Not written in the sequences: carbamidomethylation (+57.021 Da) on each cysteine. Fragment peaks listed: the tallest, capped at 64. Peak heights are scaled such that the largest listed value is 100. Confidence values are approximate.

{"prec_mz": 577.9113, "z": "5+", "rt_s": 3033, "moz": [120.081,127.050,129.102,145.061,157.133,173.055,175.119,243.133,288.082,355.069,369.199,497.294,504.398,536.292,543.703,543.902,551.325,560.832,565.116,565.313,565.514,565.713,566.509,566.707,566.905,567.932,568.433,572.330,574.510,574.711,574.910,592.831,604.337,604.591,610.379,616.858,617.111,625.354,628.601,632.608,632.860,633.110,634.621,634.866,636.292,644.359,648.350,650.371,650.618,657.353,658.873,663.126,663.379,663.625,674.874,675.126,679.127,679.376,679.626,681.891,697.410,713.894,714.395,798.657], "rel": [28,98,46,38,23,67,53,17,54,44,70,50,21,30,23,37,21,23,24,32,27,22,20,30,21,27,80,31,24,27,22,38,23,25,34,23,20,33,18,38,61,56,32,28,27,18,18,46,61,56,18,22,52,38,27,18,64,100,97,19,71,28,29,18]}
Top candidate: GDDALEKRFLDKALELNM[Oxidation]LSLKGHR (90%)
Modified residues: oxidation on M18
Chemical formula: C125H209N37O39S
Calculated mass: 2884.5229 Da
Protein's organism: Homo sapiens
Neutral mass: 2884.520 Da
Residues the ladder does not order: A4-A13, N17-L19, G23-H24
Labelled peaks: 175.12 y1, 369.20 y3, 497.29 y4, 610.38 y5, 697.41 y6, 536.29 y9(2+), 592.83 y10(2+), 657.35 y11(2+), 713.89 y12(2+), 566.51 y24(5+), 173.06 b2, 288.08 b3, 560.83 y10-CH4SO(2+), 625.35 y11-CH4SO(2+), 648.35 y11-H2O(2+), 681.89 y12-CH4SO(2+), 145.06 a2, 565.12 p-CH4SO(5+), 574.51 p-NH3(5+), 120.08 F immonium, 565.31 p-CH4SO(5+) M+1, 565.51 p-CH4SO(5+) M+2, 565.71 p-CH4SO(5+) M+3, 566.71 y24(5+) M+1, 566.91 y24(5+) M+2, 574.71 p-NH3(5+) M+1, 574.91 p-NH3(5+) M+2, 714.40 y12(2+) M+1

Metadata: The biological source of the sample is Homo sapiens. The protein sample was treated with trypsin for digestion. Fragmentation type: HCD.